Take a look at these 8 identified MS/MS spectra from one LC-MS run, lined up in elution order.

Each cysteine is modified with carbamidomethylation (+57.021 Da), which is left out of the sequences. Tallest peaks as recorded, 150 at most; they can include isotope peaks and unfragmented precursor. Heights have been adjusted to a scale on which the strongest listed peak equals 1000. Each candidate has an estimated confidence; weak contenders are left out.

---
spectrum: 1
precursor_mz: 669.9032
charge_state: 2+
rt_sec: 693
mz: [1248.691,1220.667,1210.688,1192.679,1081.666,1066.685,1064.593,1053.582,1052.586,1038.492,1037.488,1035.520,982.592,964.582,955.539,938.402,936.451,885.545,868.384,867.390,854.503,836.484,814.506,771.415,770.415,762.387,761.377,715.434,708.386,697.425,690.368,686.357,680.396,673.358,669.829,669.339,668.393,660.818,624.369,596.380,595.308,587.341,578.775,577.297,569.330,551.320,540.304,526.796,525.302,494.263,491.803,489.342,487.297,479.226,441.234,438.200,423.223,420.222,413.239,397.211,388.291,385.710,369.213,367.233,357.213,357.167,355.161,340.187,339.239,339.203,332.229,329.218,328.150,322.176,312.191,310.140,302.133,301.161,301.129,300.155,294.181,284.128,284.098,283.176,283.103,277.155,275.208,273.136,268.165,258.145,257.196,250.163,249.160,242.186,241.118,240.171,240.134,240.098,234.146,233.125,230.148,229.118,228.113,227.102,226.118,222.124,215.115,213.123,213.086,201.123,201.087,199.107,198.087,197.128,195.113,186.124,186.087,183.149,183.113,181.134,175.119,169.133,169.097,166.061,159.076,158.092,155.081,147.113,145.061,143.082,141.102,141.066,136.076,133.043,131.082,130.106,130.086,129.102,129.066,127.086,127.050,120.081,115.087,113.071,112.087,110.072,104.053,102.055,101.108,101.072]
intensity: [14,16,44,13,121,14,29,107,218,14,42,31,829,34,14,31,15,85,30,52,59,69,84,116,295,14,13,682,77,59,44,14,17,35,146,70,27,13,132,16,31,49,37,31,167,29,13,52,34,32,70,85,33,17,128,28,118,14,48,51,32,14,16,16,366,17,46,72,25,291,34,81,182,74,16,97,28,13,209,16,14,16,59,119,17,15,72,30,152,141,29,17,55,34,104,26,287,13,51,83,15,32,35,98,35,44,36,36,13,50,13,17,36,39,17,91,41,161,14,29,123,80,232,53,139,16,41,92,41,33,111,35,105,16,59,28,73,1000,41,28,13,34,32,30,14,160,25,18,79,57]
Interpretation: KEVPAVPETLKK - confident, 99%
Elemental formula: C61H107N15O18
Theoretical neutral mass: 1337.7919 Da
Precursor mass error: -0.0 ppm
Intensity explained: 52%
Protein: Large ribosomal subunit protein uL30 (RPL7, P18124)
Residues: 9-20
Organism: Homo sapiens
Assigned peaks: a(1) at 101.11, Imm-E at 102.06, y(1)-18 at 129.10, y(1)-17 at 130.09, y(1)-18 isotope at 130.11, y(1) at 147.11, a(2) at 230.15, b(2)-18 at 240.13, b(2)-17 at 241.12, y(2)-18 at 257.20, b(2) at 258.15, VPA internal at 268.17, y(2) at 275.21, PET-18 internal at 310.14, PET internal at 328.15, a(3) at 329.22, b(3)-18 at 339.20, b(3)-17 at 340.19, b(3) at 357.21, VPAV internal at 367.23, y(3) at 388.29, EVPA internal at 397.21, PETL internal at 441.23, y(4) at 489.34, y(9)^2 at 491.80, PAVPE internal at 494.26, b(5) at 525.30, PETLK internal at 569.33, PAVPET internal at 595.31, a(6) at 596.38, b(6) at 624.37, y(6)-18 at 697.43, y(6) at 715.43, y(7) at 814.51, y(8) at 885.55, y(9)-18 at 964.58, y(9) at 982.59, b(10) at 1064.59, y(10) at 1081.67, b(11) at 1192.68

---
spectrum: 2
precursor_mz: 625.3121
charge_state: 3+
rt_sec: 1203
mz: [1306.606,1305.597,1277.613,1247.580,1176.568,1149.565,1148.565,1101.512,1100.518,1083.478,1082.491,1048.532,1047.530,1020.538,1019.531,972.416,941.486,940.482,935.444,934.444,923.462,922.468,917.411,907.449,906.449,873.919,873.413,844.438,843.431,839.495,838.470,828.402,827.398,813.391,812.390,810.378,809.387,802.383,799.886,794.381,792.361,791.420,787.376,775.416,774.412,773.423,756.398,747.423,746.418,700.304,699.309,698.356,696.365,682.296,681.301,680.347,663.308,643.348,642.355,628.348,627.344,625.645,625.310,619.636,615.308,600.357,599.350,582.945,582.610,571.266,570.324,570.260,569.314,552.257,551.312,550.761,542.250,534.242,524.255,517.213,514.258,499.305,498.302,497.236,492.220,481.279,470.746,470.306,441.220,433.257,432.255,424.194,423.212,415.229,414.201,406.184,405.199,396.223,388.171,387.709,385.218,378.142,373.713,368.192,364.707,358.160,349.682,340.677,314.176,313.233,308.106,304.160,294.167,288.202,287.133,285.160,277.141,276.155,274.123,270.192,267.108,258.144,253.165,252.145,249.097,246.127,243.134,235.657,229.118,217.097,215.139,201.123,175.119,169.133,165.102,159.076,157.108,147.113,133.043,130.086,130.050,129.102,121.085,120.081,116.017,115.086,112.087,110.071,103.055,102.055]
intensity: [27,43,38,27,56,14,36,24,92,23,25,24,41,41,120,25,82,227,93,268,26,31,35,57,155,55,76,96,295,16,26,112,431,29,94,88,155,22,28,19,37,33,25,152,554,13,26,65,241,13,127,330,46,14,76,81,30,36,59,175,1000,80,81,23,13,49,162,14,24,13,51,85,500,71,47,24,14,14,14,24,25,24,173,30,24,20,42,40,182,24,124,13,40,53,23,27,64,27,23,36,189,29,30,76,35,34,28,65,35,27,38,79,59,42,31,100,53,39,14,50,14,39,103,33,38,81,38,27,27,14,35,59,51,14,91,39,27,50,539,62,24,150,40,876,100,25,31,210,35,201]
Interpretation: IRDLEFCLEEHREK - confident, 98%
Elemental formula: C80H128N24O26S
Theoretical neutral mass: 1872.9152 Da
Precursor mass error: -0.4 ppm
Intensity explained: 77%
Protein: Liprin-beta-1 (PPFIBP1, Q86W92)
Residues: 134-147
Organism: Homo sapiens
Assigned peaks: Imm-E at 102.06, Imm-H at 110.07, Imm-R-17 at 112.09, Imm-F at 120.08, Imm-F isotope at 121.09, y(1)-18 at 129.10, y(1)-17 at 130.09, Imm-C(cam) at 133.04, y(1) at 147.11, DL-28 internal at 201.12, LE-28 internal at 215.14, DL internal at 229.12, LE internal at 243.13, CL-28 internal at 246.13, EH-18 internal at 249.10, b(2)-17 at 253.17, y(2)-18 at 258.14, EH internal at 267.11, b(2) at 270.19, CL internal at 274.12, y(2) at 276.16, y(4)^2 at 285.16, HR internal at 294.17, FC internal at 308.11, b(5)^2 at 314.18, y(5)-18^2 at 340.68, y(5)^2 at 349.68, DLE internal at 358.16, b(3)-17 at 368.19, b(3) at 385.22, b(6)^2 at 387.71, y(6)-18^2 at 405.20, y(6)^2 at 414.20, y(3)-17 at 415.23, EHR internal at 423.21, y(3) at 432.26, y(3) isotope at 433.26, a(4) at 470.31, y(7)^2 at 470.75, b(4)-17 at 481.28, y(11)^3 at 497.24, b(4) at 498.30, b(4) isotope at 499.31, RDLE internal at 514.26, y(8)-17^2 at 542.25, y(8)^2 at 550.76, y(4) at 569.31, a(5) at 599.35, a(5) isotope at 600.36, prec-17^3 at 619.64, prec^3 at 625.31, prec^3 isotope at 625.65, b(5) at 627.34, b(5) isotope at 628.35, y(5)-18 at 680.35, y(5) at 698.36, a(6) at 746.42, a(6) isotope at 747.42, b(6)-18 at 756.40, b(6) at 774.41, b(6) isotope at 775.42, b(12)^2 at 799.89, y(6)-18 at 809.39, y(6)-17 at 810.38, y(6) at 827.40, y(6) isotope at 828.40, a(7) at 906.45, a(7) isotope at 907.45, b(7)-17 at 917.41, y(7)-18 at 922.47, b(7) at 934.44, b(7) isotope at 935.44, y(7) at 940.48, y(7) isotope at 941.49, a(8) at 1019.53, a(8) isotope at 1020.54, b(8) at 1047.53, b(8) isotope at 1048.53, y(8)-17 at 1083.48, y(8) at 1100.52, y(8) isotope at 1101.51, b(9) at 1176.57, y(9) at 1247.58

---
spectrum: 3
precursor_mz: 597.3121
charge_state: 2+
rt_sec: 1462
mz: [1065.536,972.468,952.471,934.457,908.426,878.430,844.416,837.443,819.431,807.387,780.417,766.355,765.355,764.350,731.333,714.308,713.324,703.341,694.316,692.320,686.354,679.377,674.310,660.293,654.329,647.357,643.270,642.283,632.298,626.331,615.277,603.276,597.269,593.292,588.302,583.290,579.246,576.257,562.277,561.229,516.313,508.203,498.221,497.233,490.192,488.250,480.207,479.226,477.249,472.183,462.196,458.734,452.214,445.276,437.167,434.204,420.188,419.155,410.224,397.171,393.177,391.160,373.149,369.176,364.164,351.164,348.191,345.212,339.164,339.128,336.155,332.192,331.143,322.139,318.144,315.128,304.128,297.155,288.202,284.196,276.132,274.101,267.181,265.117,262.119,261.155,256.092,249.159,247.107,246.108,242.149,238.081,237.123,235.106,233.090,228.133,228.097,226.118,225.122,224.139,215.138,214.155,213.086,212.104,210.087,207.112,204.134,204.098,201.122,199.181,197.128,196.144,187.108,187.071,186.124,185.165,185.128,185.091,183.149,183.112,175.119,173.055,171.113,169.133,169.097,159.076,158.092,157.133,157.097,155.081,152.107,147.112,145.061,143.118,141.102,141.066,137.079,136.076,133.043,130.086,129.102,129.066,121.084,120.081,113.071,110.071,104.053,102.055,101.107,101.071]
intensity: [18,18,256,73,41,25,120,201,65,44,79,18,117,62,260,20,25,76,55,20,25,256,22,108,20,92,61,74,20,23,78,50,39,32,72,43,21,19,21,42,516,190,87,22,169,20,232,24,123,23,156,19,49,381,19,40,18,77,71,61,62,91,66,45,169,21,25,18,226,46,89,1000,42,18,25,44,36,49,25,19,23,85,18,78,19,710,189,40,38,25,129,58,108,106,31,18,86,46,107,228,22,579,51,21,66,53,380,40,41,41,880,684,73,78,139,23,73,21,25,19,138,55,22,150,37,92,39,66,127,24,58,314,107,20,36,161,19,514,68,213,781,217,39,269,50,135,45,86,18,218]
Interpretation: QLN[Deamidated]GTYAIAGGK - confident, 99%
Elemental formula: C52H84N14O18
Theoretical neutral mass: 1192.6088 Da
Precursor mass error: +0.7 ppm
Intensity explained: 60%
Protein: Tyrosine-protein kinase ZAP-70 (ZAP70, P43403)
Residues: 64-75
Organism: Homo sapiens
Assigned peaks: a(1) at 101.07, Imm-K at 101.11, AG internal at 129.07, y(1)-18 at 129.10, y(1)-17 at 130.09, Imm-Y at 136.08, Imm-Y isotope at 137.08, GT-18 internal at 141.07, N[Deamidated]G-28 internal at 145.06, y(1) at 147.11, AI-28 internal at 157.13, GT internal at 159.08, N[Deamidated]G internal at 173.06, AI internal at 185.13, y(2)-18 at 186.12, y(2)-17 at 187.11, y(2) at 204.13, YA-28 internal at 207.11, a(2) at 214.16, b(2)-18 at 224.14, b(2)-17 at 225.12, YA internal at 235.11, TY-28 internal at 237.12, b(2) at 242.15, TY-18 internal at 247.11, N[Deamidated]GT-18 internal at 256.09, y(3) at 261.16, TY internal at 265.12, N[Deamidated]GT internal at 274.10, GTY-18 internal at 304.13, TYA-18 internal at 318.14, GTY internal at 322.14, y(4) at 332.19, TYA internal at 336.16, b(3)-18 at 339.16, YAI internal at 348.19, GTYA internal at 393.18, b(4)-17 at 397.17, y(9)-18^2 at 410.22, N[Deamidated]GTY internal at 437.17, y(5) at 445.28, b(5)-18 at 497.23, b(5)-17 at 498.22, y(6) at 516.31, prec-18^2 at 588.30, b(6)-18 at 660.29, y(7) at 679.38, b(7)-18 at 731.33, y(8) at 780.42, y(9)-18 at 819.43, y(9) at 837.44, b(8)-18 at 844.42, y(10)-18 at 934.46, y(10) at 952.47, b(10)-18 at 972.47

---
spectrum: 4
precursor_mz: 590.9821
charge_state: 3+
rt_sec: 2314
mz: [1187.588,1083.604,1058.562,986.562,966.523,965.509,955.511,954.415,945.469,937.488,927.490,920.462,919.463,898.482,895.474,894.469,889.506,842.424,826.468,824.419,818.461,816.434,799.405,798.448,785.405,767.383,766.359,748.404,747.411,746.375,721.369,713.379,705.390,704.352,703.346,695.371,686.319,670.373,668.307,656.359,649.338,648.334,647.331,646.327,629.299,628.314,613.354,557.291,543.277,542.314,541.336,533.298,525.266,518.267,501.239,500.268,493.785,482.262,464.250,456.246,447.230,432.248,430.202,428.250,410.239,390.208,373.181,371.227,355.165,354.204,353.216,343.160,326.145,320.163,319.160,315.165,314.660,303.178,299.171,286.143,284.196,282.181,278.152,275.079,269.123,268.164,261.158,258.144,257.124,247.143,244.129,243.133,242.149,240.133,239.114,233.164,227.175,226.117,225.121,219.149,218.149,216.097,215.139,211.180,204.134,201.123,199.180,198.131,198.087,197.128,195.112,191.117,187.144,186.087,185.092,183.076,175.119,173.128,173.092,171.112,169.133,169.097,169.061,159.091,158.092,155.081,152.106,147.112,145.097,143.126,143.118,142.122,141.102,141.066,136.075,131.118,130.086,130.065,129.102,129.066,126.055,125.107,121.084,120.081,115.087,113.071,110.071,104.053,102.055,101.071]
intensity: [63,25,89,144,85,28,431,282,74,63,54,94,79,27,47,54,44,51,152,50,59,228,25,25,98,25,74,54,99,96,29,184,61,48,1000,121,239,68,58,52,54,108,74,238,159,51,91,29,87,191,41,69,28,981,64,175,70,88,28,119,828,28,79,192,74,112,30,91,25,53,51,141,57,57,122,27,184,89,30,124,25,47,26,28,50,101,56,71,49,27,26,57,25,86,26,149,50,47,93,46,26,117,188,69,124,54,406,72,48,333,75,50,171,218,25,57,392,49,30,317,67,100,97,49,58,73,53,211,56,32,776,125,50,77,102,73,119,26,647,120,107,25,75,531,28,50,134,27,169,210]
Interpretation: GLDGIKELEIGQAGSQR - confident, 99%
Elemental formula: C74H127N23O27
Theoretical neutral mass: 1769.9272 Da
Precursor mass error: -1.5 ppm
Intensity explained: 53%
Protein: Condensin complex subunit 1 (NCAPD2, Q15021)
Residues: 1296-1312
Organism: Homo sapiens
Assigned peaks: Imm-Q at 101.07, Imm-E at 102.06, AG internal at 129.07, a(2) at 143.12, y(1)-17 at 158.09, b(2) at 171.11, y(1) at 175.12, GQ internal at 186.09, SQ-18 internal at 198.09, EL-28 internal at 215.14, SQ internal at 216.10, EL-18 internal at 225.12, EL internal at 243.13, GQA internal at 257.12, a(3) at 258.14, b(3) at 286.14, IGQ internal at 299.17, y(2) at 303.18, y(6)-18^2 at 314.66, a(4) at 315.17, b(4) at 343.16, IKE-18 internal at 353.22, IKE internal at 371.23, y(3)-17 at 373.18, y(3) at 390.21, a(5) at 428.25, y(4)-17 at 430.20, y(4) at 447.23, b(5) at 456.25, KELE internal at 500.27, y(5)-17 at 501.24, y(5) at 518.27, y(6)-18 at 628.31, y(6)-17 at 629.30, y(6) at 646.33, y(6) isotope at 647.33, y(7)-17 at 686.32, b(7)-18 at 695.37, y(7) at 703.35, y(7) isotope at 704.35, b(7) at 713.38, y(8)-17 at 799.41, y(8) at 816.43, b(8) at 826.47, b(9)-18 at 937.49, y(9) at 945.47, b(9) at 955.51, y(10) at 1058.56, y(11) at 1187.59

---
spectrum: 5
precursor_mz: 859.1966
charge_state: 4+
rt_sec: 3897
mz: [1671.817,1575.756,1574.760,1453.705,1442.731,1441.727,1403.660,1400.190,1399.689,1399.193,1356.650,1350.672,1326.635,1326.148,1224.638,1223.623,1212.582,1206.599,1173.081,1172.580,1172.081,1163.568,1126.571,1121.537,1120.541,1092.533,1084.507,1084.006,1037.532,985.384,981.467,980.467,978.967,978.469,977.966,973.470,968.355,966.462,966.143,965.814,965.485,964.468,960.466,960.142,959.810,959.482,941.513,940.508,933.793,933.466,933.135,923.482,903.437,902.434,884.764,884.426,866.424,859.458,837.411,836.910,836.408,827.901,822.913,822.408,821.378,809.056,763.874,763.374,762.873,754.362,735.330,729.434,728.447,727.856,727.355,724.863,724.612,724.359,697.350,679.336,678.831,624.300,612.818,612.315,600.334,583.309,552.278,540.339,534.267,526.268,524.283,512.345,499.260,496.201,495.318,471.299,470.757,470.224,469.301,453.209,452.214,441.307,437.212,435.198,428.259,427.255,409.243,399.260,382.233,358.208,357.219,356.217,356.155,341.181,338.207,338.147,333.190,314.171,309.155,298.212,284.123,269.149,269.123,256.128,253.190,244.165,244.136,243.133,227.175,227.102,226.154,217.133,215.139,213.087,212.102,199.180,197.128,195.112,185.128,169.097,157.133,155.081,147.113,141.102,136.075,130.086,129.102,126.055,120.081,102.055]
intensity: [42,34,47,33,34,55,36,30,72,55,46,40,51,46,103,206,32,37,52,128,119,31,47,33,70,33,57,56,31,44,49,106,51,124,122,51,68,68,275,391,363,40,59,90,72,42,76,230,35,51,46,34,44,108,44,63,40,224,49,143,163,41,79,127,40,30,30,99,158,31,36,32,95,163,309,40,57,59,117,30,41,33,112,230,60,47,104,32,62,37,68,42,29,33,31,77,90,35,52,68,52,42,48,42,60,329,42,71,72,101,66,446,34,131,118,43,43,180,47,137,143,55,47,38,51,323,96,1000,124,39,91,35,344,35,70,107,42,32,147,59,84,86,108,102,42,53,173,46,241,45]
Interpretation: IEILAPPNGSVPGDRITFDAFPGEPDKELNPK - confident, 99%
Elemental formula: C155H241N39O49
Theoretical neutral mass: 3432.7565 Da
Precursor mass error: +0.2 ppm
Intensity explained: 64%
Protein: Aminoacyl tRNA synthase complex-interacting multifunctional protein 1 (AIMP1, Q12904)
Residues: 236-267
Organism: Homo sapiens
Assigned peaks: Imm-E at 102.06, Imm-F at 120.08, y(1)-18 at 129.10, y(1)-17 at 130.09, AP-28 internal at 141.10, y(1) at 147.11, PG internal at 155.08, LA-28 internal at 157.13, AP internal at 169.10, LA internal at 185.13, PP internal at 195.11, VP internal at 197.13, IL-28 internal at 199.18, PN internal at 212.10, PD internal at 213.09, a(2) at 215.14, y(2)-18 at 226.15, EP internal at 227.10, IL internal at 227.18, b(2) at 243.13, b(2) isotope at 244.14, y(2) at 244.17, PNG internal at 269.12, PGE internal at 284.12, ILA internal at 298.21, PPN internal at 309.16, y(8)^3 at 314.17, b(3)-18 at 338.21, y(3)-17 at 341.18, PNGS internal at 356.16, b(3) at 356.22, b(3) isotope at 357.22, y(3) at 358.21, EILA internal at 427.26, EILA internal isotope at 428.26, a(4) at 441.31, PPNGS internal at 453.21, b(4) at 469.30, EPDK internal at 470.22, y(8)^2 at 470.76, PGEPD internal at 496.20, a(5) at 512.35, y(9)-18^2 at 526.27, b(5) at 540.34, PPNGSV internal at 552.28, y(5)-17 at 583.31, y(5) at 600.33, y(11)^2 at 612.32, y(11)^2 isotope at 612.82, PGEPDK internal at 624.30, PDKELN internal at 697.35, y(8)-17 at 923.48, y(26)^3 at 933.14, y(26)^3 isotope at 933.47, y(26)^3 2nd isotope at 933.79, y(8) at 940.51, y(8) isotope at 941.51, y(17)^2 at 959.48, y(27)^3 at 965.49, y(27)^3 isotope at 965.81, y(27)^3 2nd isotope at 966.14, y(18)^2 at 1037.53, y(10) at 1126.57, y(21)-17^2 at 1163.57, y(21)^2 at 1172.08, y(21)^2 isotope at 1172.58, y(21)^2 2nd isotope at 1173.08, y(11)-17 at 1206.60, y(11) at 1223.62, y(25)^2 at 1350.67, y(26)^2 at 1399.19, y(26)^2 isotope at 1399.69, y(26)^2 2nd isotope at 1400.19, y(13) at 1441.73, y(13) isotope at 1442.73

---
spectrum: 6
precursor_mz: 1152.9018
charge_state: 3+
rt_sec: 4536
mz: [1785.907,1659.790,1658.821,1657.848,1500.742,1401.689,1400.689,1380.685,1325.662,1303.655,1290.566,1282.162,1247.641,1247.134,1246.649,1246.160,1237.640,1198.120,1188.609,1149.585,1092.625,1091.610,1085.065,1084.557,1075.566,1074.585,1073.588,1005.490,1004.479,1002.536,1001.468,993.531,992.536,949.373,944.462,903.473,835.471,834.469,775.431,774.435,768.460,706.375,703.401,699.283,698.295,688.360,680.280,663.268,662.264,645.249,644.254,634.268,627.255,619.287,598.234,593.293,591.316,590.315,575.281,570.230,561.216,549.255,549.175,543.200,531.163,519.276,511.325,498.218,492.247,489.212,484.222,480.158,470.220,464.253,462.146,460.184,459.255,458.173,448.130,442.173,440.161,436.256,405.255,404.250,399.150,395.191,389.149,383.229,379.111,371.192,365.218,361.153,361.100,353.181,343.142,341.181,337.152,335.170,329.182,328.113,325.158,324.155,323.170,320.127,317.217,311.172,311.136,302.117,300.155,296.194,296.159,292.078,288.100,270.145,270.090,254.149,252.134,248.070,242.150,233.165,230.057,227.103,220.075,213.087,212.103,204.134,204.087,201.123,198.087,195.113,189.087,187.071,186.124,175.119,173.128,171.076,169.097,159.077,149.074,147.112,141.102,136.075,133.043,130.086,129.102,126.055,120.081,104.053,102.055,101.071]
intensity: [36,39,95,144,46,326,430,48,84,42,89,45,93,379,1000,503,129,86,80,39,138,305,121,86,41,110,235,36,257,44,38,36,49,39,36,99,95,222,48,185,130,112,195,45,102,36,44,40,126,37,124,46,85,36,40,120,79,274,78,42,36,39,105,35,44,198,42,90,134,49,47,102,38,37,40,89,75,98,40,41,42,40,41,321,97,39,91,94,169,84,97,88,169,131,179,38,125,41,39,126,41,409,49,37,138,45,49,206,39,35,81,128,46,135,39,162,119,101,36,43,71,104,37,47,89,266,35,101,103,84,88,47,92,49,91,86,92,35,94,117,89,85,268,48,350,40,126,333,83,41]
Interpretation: TSMCSIQSAPPEPATLKGTVPDDAVEALADSLGK - confident, 99%
Elemental formula: C146H242N38O54S2
Theoretical neutral mass: 3455.6800 Da
Precursor mass error: +1.0 ppm
Intensity explained: 54%
Protein: Calpastatin (CAST, P20810)
Residues: 410-443
Organism: Homo sapiens
Assigned peaks: Imm-Q at 101.07, Imm-E at 102.06, Imm-M at 104.05, y(1)-18 at 129.10, y(1)-17 at 130.09, Imm-C(cam) at 133.04, y(1) at 147.11, b(2)-18 at 171.08, y(2)-18 at 186.12, b(2) at 189.09, y(2) at 204.13, PAT-18 internal at 252.13, PAT internal at 270.15, AVE internal at 300.16, b(3)-18 at 302.12, SIQ-18 internal at 311.17, y(3) at 317.22, b(3) at 320.13, PPE internal at 324.16, PPE internal isotope at 325.16, PDD internal at 328.11, SIQ internal at 329.18, CSI-18 internal at 343.14, SAPP internal at 353.18, SMC-18 internal at 361.10, CSI internal at 361.15, AVEA internal at 371.19, SMC internal at 379.11, PATL internal at 383.23, APPE internal at 395.19, PDDA internal at 399.15, y(4) at 404.25, y(4) isotope at 405.26, b(4)-18 at 462.15, b(4) at 480.16, CSIQ internal at 489.21, PPEPA internal at 492.25, PDDAV internal at 498.22, PATLK internal at 511.33, y(5) at 519.28, b(5)-18 at 549.18, y(6) at 590.32, y(6) isotope at 591.32, PPEPAT internal at 593.29, b(6)-18 at 662.26, b(6)-18 isotope at 663.27, b(6) at 680.28, y(7) at 703.40, y(8) at 774.44, y(9) at 903.47, b(9)-17 at 949.37, y(10) at 1002.54, y(11) at 1073.59, y(11) isotope at 1074.59, y(22)-18^2 at 1075.57, y(22)^2 at 1084.56, y(22)^2 isotope at 1085.07, y(12) at 1188.61, y(25)-17^2 at 1237.64, y(25)^2 at 1246.16, y(13) at 1303.66, y(28)-17^2 at 1380.69, y(14) at 1400.69, y(14) isotope at 1401.69, y(17) at 1657.85, y(18) at 1785.91

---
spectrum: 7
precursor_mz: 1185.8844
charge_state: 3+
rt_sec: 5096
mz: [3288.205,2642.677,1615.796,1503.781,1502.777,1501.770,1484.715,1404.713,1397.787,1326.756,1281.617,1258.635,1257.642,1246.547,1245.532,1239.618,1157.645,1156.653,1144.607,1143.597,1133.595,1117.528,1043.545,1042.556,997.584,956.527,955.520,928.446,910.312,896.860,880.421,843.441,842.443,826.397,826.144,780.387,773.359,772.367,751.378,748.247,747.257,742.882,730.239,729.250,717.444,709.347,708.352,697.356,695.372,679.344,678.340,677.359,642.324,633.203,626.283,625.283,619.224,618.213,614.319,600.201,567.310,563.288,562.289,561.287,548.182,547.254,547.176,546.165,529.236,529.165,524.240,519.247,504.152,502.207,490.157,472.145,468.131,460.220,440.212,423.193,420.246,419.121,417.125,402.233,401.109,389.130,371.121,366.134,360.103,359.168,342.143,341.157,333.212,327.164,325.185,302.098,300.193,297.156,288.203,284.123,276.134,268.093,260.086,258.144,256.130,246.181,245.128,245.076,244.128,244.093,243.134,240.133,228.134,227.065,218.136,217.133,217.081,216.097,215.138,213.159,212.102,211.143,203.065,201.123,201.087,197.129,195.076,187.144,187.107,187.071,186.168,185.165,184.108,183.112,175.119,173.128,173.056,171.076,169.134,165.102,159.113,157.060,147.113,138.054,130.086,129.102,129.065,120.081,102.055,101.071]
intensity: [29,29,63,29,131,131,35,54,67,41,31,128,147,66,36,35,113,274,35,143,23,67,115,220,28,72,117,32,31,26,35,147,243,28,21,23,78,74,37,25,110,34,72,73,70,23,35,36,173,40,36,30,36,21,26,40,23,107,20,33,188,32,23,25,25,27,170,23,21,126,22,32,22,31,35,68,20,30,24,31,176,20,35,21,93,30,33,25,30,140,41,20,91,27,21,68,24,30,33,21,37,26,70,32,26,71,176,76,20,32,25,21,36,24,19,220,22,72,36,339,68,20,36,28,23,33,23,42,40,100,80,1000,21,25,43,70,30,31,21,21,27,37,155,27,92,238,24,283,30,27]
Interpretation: IVSDGEDEDDSFKDTSSINPFNTSLFQFSSVK - fairly confident, 90%
Elemental formula: C155H231N37O59
Theoretical neutral mass: 3554.6213 Da
Precursor mass error: +2.8 ppm
Intensity explained: 64%
Protein: DNA excision repair protein ERCC-6-like (ERCC6L, Q2NKX8)
Residues: 1026-1057
Organism: Homo sapiens
Assigned peaks: Imm-Q at 101.07, Imm-E at 102.06, Imm-F at 120.08, y(1)-18 at 129.10, y(1)-17 at 130.09, y(1) at 147.11, VS-28 internal at 159.11, DG internal at 173.06, SI-28 internal at 173.13, SI-18 internal at 183.11, NP-28 internal at 184.11, a(2) at 185.17, a(2) isotope at 186.17, GE internal at 187.07, VS internal at 187.11, SI internal at 201.12, SD internal at 203.07, NP internal at 212.10, b(2) at 213.16, NT internal at 216.10, DT internal at 217.08, PF-28 internal at 217.13, PF-28 internal isotope at 218.14, ED-18 internal at 227.07, IN internal at 228.13, KD internal at 244.13, ED internal at 245.08, PF internal at 245.13, y(2) at 246.18, SDG internal at 260.09, FQ internal at 276.13, b(3) at 300.19, DGE internal at 302.10, INP internal at 325.19, y(3) at 333.21, NPF internal at 359.17, DED internal at 360.10, SDGE internal at 389.13, y(4)-18 at 402.23, DGED internal at 417.13, y(4) at 420.25, PFNT internal at 460.22, PFNTS internal at 547.25, y(10)-18^2 at 563.29, y(5) at 567.31, y(6)-18 at 677.36, y(6)-17 at 678.34, y(6) at 695.37, y(13)-17^2 at 742.88, y(13)^2 at 751.38, y(7) at 842.44, y(7) isotope at 843.44, y(8) at 955.52, y(8) isotope at 956.53, y(9) at 1042.56, y(10) at 1143.60, y(10) isotope at 1144.61, y(11)-18 at 1239.62, y(11) at 1257.64, y(11) isotope at 1258.64, y(12) at 1404.71, y(13)-17 at 1484.72, y(13) at 1501.77, y(13) isotope at 1502.78, y(13) 2nd isotope at 1503.78, y(14) at 1615.80

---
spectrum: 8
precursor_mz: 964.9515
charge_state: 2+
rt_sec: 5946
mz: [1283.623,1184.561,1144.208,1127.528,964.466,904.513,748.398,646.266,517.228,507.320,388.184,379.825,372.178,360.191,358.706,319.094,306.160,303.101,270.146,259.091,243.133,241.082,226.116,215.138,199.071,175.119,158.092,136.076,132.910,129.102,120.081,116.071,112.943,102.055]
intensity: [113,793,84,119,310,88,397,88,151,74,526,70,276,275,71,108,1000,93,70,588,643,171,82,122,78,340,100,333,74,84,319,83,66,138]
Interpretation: [Gln->pyro-Glu]-QYLEEVGYTDTILDMR - confident, 99%
Elemental formula: C85H129N19O30S
Theoretical neutral mass: 1927.8873 Da
Precursor mass error: +0.6 ppm
Intensity explained: 74%
Protein: Striatin-4 (STRN4, Q9NRL3)
Residues: 180-195
Organism: Homo sapiens
Assigned peaks: Imm-E at 102.06, Imm-Y at 136.08, y(1)-17 at 158.09, y(1) at 175.12, TI internal at 215.14, EE-18 internal at 241.08, LE internal at 243.13, EE internal at 259.09, y(2) at 306.16, a(3) at 360.19, b(3) at 388.18, b(4) at 517.23, b(5) at 646.27, y(6) at 748.40, y(9) at 1127.53, y(10) at 1184.56, y(11) at 1283.62

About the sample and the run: Sample organism: Homo sapiens. Shotgun proteomics response profiling of colon carcinoma cell lines treated with anticancer metallodrugs, to infer global mechanisms of action. This dataset holds the cytoplasmic protein fraction of SW480 cells treated with the ruthenium drug KP1339. The sample: strain: SW480; material: cells; health: colon carcinoma; treatment: KP1339; extract: cytoplasmic fraction; method: Q Exactive shotgun proteomics. Digestion: trypsin. These are HCD spectra.